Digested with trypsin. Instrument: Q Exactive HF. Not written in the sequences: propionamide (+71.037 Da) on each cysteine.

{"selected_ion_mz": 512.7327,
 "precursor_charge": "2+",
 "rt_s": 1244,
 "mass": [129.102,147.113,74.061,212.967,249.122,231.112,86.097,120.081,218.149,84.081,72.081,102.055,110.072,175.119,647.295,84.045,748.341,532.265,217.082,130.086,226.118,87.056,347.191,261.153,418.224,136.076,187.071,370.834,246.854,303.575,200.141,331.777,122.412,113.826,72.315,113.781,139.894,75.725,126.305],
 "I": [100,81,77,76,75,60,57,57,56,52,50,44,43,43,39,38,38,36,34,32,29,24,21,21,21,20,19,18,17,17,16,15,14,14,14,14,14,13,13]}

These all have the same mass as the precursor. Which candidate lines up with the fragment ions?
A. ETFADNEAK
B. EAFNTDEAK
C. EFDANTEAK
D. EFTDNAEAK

Choose D, EFTDNAEAK. How many b and y ions does each candidate match? 4 for A, 3 for B, 4 for C and 7 for D.

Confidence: 0.99
Fragment ions: {"y1": 147.113, "y2": 218.149, "y3": 347.191, "y4": 418.224, "y5": 532.265, "y6": 647.295, "y7": 748.341, "y1-H2O": 129.102, "y1-NH3": 130.086, "a1": 102.055, "a2": 249.122, "imm. T": 74.061, "imm. E-H2O": 84.045, "imm. K-NH3": 84.081, "imm. N": 87.056, "imm. F": 120.081}